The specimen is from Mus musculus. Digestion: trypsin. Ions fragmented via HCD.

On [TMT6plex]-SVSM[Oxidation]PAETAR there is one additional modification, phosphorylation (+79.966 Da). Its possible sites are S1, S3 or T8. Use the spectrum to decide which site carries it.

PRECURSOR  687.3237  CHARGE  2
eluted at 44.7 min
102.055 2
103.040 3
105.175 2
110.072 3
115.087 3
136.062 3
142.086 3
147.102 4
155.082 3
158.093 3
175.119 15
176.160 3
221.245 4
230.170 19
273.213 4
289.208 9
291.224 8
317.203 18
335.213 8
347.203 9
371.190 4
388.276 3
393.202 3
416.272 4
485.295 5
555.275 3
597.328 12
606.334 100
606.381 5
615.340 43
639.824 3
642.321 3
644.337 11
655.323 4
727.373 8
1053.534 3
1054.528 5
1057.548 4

S3, not S1, is consistent with b1 at 317.203 and b2 at 416.272. The evidence from y3 at 347.203 and y6 at 644.337 fits S3 and not T8. The modification is located at S3, i.e. [TMT6plex]-SVS[Phospho]M[Oxidation]PAETAR.

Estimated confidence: 99%
Peak assignments: [(230.17, "whole tag"), (317.20, "b1"), (175.12, "y1"), (644.34, "y6"), (347.20, "y3"), (289.21, "a1"), (727.37, "y7-CH4SO"), (485.30, "b3-H3PO4"), (655.32, "precursor-CH4SO++"), (416.27, "b2"), (388.28, "a2"), (555.28, "a3"), (158.09, "y1-NH3"), (102.06, "immonium E")]